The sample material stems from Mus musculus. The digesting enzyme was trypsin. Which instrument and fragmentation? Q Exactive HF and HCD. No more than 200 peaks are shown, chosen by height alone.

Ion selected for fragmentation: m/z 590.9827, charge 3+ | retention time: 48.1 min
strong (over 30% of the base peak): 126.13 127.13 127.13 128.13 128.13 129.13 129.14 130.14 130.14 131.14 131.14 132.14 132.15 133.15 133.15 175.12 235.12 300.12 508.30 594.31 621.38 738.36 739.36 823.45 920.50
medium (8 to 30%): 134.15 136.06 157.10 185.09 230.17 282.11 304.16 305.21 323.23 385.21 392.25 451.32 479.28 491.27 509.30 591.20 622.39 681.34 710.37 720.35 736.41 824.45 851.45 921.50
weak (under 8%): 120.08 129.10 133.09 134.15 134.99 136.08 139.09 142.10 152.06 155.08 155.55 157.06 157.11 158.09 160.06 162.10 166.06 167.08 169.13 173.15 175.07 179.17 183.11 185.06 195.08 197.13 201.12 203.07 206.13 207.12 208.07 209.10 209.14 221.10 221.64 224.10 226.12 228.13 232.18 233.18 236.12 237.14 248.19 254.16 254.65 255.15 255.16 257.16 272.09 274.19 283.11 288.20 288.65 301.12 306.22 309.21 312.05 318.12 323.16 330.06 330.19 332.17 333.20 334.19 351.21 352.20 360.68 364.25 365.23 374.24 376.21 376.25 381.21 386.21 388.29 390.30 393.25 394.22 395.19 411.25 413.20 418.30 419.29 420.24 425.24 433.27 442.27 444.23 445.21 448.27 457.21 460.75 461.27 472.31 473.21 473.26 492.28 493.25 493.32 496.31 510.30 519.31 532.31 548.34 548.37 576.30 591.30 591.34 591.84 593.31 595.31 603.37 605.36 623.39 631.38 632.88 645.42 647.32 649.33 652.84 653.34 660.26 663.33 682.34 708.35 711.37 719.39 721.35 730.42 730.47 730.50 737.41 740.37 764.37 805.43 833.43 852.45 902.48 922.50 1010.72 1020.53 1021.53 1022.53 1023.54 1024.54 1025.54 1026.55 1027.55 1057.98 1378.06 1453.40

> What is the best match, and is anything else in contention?
#1 [+304.2071]-SSDSGLPSDIPHVR - 99%

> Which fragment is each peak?
175.12 [y1]; 274.19 [y2]; 411.25 [y3]; 206.13 [y3^2]; 508.30 [y4]; 254.65 [y4^2]; 621.38 [y5]; 736.41 [y6]; 823.45 [y7]; 920.50 [y8]; 460.75 [y8^2]; 392.25 [b1]; 479.28 [b2]; 594.31 [b3]; 681.34 [b4]; 738.36 [b5]; 851.45 [b6]; 157.11 [y1-18]; 158.09 [y1-17]; 257.16 [y2-17]; 394.22 [y3-17]; 491.27 [y4-17]; 719.39 [y6-17]; 805.43 [y7-18]; 902.48 [y8-18]; 461.27 [b2-18]; 576.30 [b3-18]; 663.33 [b4-18]; 720.35 [b5-18]; 833.43 [b6-18]; 364.25 [a1]; 653.34 [a4]; 710.37 [a5]; 157.10 [internal-PS-28]; 167.08 [internal-PS-18]; 175.07 [internal-SD-28]; 185.06 [internal-SD-18]; 185.09 [internal-PS]; 203.07 [internal-SD]; 207.12 [internal-PH-28]; 209.14 [internal-HV-28]; 235.12 [internal-PH]; 237.14 [internal-HV]; 282.11 [internal-PSD-18]; 300.12 [internal-PSD]; 334.19 [internal-PHV]; 413.20 [internal-LPSD]; 647.32 [internal-PSDIPH]; 305.21 [cleaved tag]; 126.13 [reporter]; 127.13 [reporter]; 127.13 [reporter]; 128.13 [reporter]; 128.13 [reporter]; 129.13 [reporter]; 129.14 [reporter]; 130.14 [reporter]; 130.14 [reporter]; 131.14 [reporter]; 131.14 [reporter]; 132.14 [reporter]; 132.15 [reporter]; 133.15 [reporter]; 133.15 [reporter]; 134.15 [reporter]; 134.15 [reporter]; 236.12 [internal-PH M+1]; 255.16 [y4^2 M+1]; 283.11 [internal-PSD-18 M+1]; 301.12 [internal-PSD M+1]; 306.22 [cleaved tag M+1]; 393.25 [b1 M+1]; 492.28 [y4-17 M+1]; 509.30 [y4 M+1]; 510.30 [y4 M+2]; 595.31 [b3 M+1]; 622.39 [y5 M+1]; 623.39 [y5 M+2]; 682.34 [b4 M+1]; 711.37 [a5 M+1]; 721.35 [b5-18 M+1]; 737.41 [y6 M+1]; 739.36 [b5 M+1]; 740.37 [b5 M+2]; 824.45 [y7 M+1]; 852.45 [b6 M+1]; 921.50 [y8 M+1]; 922.50 [y8 M+2]

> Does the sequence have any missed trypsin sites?
Zero.